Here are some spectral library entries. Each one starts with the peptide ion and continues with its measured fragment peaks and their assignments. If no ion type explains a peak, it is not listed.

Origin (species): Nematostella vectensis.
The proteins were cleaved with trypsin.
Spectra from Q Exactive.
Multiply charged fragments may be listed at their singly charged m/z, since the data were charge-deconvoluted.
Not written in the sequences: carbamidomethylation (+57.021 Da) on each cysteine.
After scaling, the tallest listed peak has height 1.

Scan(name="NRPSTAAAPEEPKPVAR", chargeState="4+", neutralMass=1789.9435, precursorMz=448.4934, data=[(1022.563,1.00,"y9"),(667.424,0.35,"y6"),(1093.600,0.22,"y10"),(627.321,0.20,"b6"),(698.357,0.16,"b7"),(1164.634,0.15,"y11"),(538.273,0.14,"b5-H2O"),(778.458,0.14,"y7-H2O"),(356.145,0.13,"internal-PEE"),(442.277,0.13,"y4"),(556.286,0.13,"b5"),(227.102,0.11,"internal-PE"),(925.512,0.10,"y8"),(796.469,0.08,"y7"),(199.108,0.07,"internal-PE-CO"),(609.310,0.06,"b6-H2O"),(437.225,0.05,"b4-H2O"),(175.119,0.05,"y1"),(271.151,0.05,"b2"),(1235.673,0.05,"y12"),(226.155,0.05,"internal-PK"),(143.081,0.04,"internal-AA"),(254.125,0.04,"b2-NH3"),(455.236,0.03,"b4"),(703.372,0.03,"y14-H2O²⁺"),(599.330,0.03,"a6"),(670.360,0.03,"a7"),(528.286,0.02,"a5"),(197.128,0.02,"internal-PV"),(169.097,0.02,"internal-AP"),(141.102,0.02,"internal-AP-CO"),(769.394,0.02,"b8"),(907.500,0.02,"y8-H2O"),(221.642,0.02,"y4²⁺"),(240.134,0.01,"internal-AAP"),(298.140,0.01,"internal-APE")])
Match probability: 0.99

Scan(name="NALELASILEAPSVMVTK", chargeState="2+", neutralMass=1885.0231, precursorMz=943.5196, data=[(1074.584,1.00,"y10"),(761.422,0.81,"y7"),(832.458,0.61,"y8"),(961.500,0.58,"y9"),(1274.703,0.55,"y12"),(299.171,0.42,"b3"),(428.214,0.40,"b4"),(478.268,0.25,"y4"),(243.134,0.24,"internal-LE"),(1345.742,0.23,"y13"),(681.350,0.21,"b7-H2O"),(541.301,0.20,"b5"),(612.336,0.20,"b6"),(794.442,0.20,"y15²⁺"),(1458.826,0.19,"y14"),(186.087,0.19,"b2"),(1187.677,0.19,"y11"),(147.113,0.14,"y1"),(595.313,0.13,"b6-NH3"),(699.369,0.13,"b7"),(248.160,0.12,"y2"),(347.228,0.11,"y3"),(356.218,0.10,"internal-LEL"),(314.171,0.09,"internal-ALE"),(415.204,0.09,"internal-PSVM"),(158.093,0.09,"a2"),(271.177,0.09,"a3"),(185.129,0.07,"internal-AL"),(201.124,0.07,"internal-SI"),(215.140,0.07,"internal-LE-CO"),(411.189,0.06,"b4-NH3"),(1587.876,0.06,"y15"),(157.134,0.04,"internal-AL-CO"),(410.203,0.03,"b4-H2O"),(524.270,0.03,"b5-NH3"),(400.219,0.03,"a4"),(130.086,0.03,"y1-NH3"),(183.113,0.03,"internal-SI-H2O"),(460.257,0.03,"y4-H2O"),(577.339,0.03,"y5"),(1256.685,0.03,"y12-H2O"),(427.257,0.03,"internal-ALEL"),(523.290,0.03,"b5-H2O")])
Match probability: 0.99

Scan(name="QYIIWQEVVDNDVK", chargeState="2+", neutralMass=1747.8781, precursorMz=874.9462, data=[(1231.594,1.00,"y10"),(405.213,0.81,"b3"),(292.129,0.66,"b2"),(1344.680,0.53,"y11"),(264.134,0.50,"a2"),(917.455,0.38,"y8"),(590.279,0.33,"y5"),(388.186,0.32,"b3-NH3"),(689.346,0.29,"y6"),(274.119,0.28,"b2-H2O"),(1457.764,0.27,"y12"),(475.251,0.26,"y4"),(129.102,0.25,"y1-H2O"),(1028.490,0.24,"y9-NH3"),(387.202,0.23,"b3-H2O"),(788.413,0.21,"y7"),(246.181,0.20,"y2"),(136.076,0.17,"imm Y"),(147.113,0.14,"y1"),(501.271,0.13,"b4-NH3"),(315.144,0.13,"internal-WQ"),(159.092,0.13,"imm W"),(687.346,0.11,"b5-NH3"),(500.288,0.10,"b4-H2O"),(518.298,0.09,"b4"),(201.123,0.08,"internal-EV-CO"),(275.101,0.08,"b2-NH3"),(130.087,0.07,"y1-NH3"),(277.155,0.07,"internal-YI"),(1485.707,0.07,"b12-H2O"),(428.229,0.06,"internal-IWQ"),(1327.660,0.06,"y11-NH3"),(300.170,0.05,"internal-IW"),(229.118,0.05,"internal-EV"),(1027.507,0.05,"y9-H2O"),(345.103,0.05,"internal-DND"),(899.438,0.05,"y8-H2O"),(249.160,0.05,"internal-YI-CO"),(458.224,0.04,"y4-NH3"),(230.077,0.04,"internal-DN"),(377.217,0.04,"a3"),(557.269,0.04,"internal-IWQE")])
Match probability: 0.99

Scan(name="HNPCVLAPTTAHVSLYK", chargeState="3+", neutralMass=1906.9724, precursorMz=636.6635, data=[(1116.604,1.00,"y10"),(252.109,0.95,"b2"),(608.260,0.62,"b5"),(558.806,0.41,"y10²⁺"),(721.348,0.33,"b6"),(792.381,0.30,"b7"),(357.159,0.26,"internal-PCV"),(258.091,0.26,"internal-PC"),(510.295,0.25,"y4"),(147.113,0.14,"y1"),(609.365,0.13,"y5"),(746.417,0.12,"y6"),(235.082,0.12,"b2-NH3"),(1019.541,0.11,"y9"),(509.193,0.10,"b4"),(373.713,0.10,"y6²⁺"),(136.076,0.10,"imm Y"),(541.281,0.09,"internal-PCVLA"),(1187.646,0.08,"y11"),(237.135,0.07,"internal-HV"),(310.175,0.07,"y2"),(361.175,0.06,"b6²⁺")])
Match probability: 0.99

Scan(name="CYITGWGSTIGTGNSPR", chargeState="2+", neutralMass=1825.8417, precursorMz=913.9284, data=[(1046.522,1.00,"y11"),(1390.669,0.85,"y14"),(296.106,0.82,"a2"),(324.101,0.71,"b2"),(1289.621,0.61,"y13"),(688.338,0.50,"y7"),(1232.602,0.38,"y12"),(437.186,0.31,"b3"),(989.506,0.20,"y10"),(902.471,0.16,"y9"),(801.422,0.14,"y8"),(1504.762,0.13,"y15 M+1"),(530.267,0.12,"y5"),(1503.749,0.11,"y15"),(136.076,0.08,"imm Y"),(197.129,0.07,"internal-IT-H2O"),(215.140,0.07,"internal-IT"),(272.172,0.07,"y2"),(631.313,0.07,"y6"),(409.189,0.07,"a3"),(133.043,0.06,"a1"),(159.092,0.06,"imm W"),(781.335,0.06,"b6"),(538.235,0.06,"b4"),(1372.658,0.05,"y14-H2O"),(277.154,0.05,"internal-YI"),(359.204,0.05,"y3"),(175.119,0.04,"y1"),(520.223,0.04,"b4-H2O"),(595.254,0.04,"b5"),(255.145,0.04,"y2-NH3"),(577.242,0.04,"b5-H2O"),(671.316,0.02,"y7-NH3"),(419.174,0.02,"b3-H2O"),(402.178,0.02,"internal-TGWG"),(244.109,0.02,"internal-GW"),(306.091,0.02,"b2-H2O"),(249.161,0.02,"internal-YI-CO"),(1485.750,0.02,"y15-H2O"),(345.157,0.01,"internal-TGW"),(838.355,0.01,"b7")])
Match probability: 0.99

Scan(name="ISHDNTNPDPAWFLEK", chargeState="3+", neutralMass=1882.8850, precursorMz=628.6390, data=[(890.475,1.00,"y7"),(782.340,0.29,"b7"),(722.387,0.14,"y5"),(765.317,0.10,"b7-NH3"),(1102.555,0.10,"y9"),(502.247,0.10,"internal-PAWF"),(536.309,0.10,"y4"),(793.427,0.09,"y6"),(355.175,0.07,"internal-PAW"),(159.092,0.07,"imm W"),(668.300,0.06,"b6"),(650.288,0.06,"b6-H2O"),(615.328,0.06,"internal-PAWFL"),(764.330,0.06,"b7-H2O"),(567.251,0.06,"b5"),(994.417,0.05,"b9"),(453.210,0.05,"b4"),(744.373,0.05,"internal-PAWFLE"),(147.113,0.04,"y1"),(389.239,0.04,"y3"),(258.146,0.03,"y2-H2O"),(1005.507,0.03,"y8"),(754.352,0.03,"a7"),(201.123,0.03,"b2"),(276.155,0.03,"y2"),(130.086,0.02,"y1-NH3"),(651.274,0.02,"b6-NH3"),(338.181,0.02,"b3"),(183.112,0.02,"b2-H2O")])
Match probability: 0.90